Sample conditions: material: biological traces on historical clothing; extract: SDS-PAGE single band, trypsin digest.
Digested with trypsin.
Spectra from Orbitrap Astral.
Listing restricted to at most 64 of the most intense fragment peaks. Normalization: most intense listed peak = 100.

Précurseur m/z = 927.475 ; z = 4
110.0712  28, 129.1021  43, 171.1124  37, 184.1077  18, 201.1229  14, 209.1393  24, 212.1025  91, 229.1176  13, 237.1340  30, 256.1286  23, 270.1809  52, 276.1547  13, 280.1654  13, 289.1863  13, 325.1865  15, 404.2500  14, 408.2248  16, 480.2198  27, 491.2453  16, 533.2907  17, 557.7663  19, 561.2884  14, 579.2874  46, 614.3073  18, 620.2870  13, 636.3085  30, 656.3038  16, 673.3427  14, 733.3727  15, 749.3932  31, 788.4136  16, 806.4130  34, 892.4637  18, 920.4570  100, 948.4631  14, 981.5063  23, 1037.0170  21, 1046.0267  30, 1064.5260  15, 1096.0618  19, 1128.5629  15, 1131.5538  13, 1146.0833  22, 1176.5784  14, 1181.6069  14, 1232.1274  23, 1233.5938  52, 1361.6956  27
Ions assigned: 110.0712: imm. H, 129.1021: y1-H2O, 171.1124: int. GL, 184.1077: int. NP-CO, 201.1229: int. TV, 209.1393: a2, 212.1025: int. NP, 229.1176: int. VE, 237.1340: b2, 270.1809: int. VGL, 276.1547: y2, 325.1865: int. PNI, 404.2500: y3, 480.2198: b4, 533.2907: y4, 557.7663: b11-NH3^2, 579.2874: b5, 614.3073: b12-NH3^2, 636.3085: b6, 673.3427: b13^2, 749.3932: b7, 788.4136: y14^2, 806.4130: b8, 892.4637: a9, 920.4570: b9, 948.4631: y8, 981.5063: y18^2, 1037.0170: y19-H2O^2, 1046.0267: y19^2, 1131.5538: b11, 1146.0833: y21^2, 1176.5784: y10, 1181.6069: y22^2, 1232.1274: y23^2, 1233.5938: y11, 1361.6956: y12
Top hit: HVQDVGLGNPNITATVEGDTITLKGEVASQEEKEK
Probability correct: 99%
Modified residues: none
Elemental formula: C157H260N44O59
Matched intensity: 84%
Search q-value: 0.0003
Observed mass: 3705.871 Da
Residues whose order the peaks leave open: H1-V2, Q3-D4, P10-N11, T15-V16, G18-I21, T22-L23, E26-V27, A28-E31, E34-K35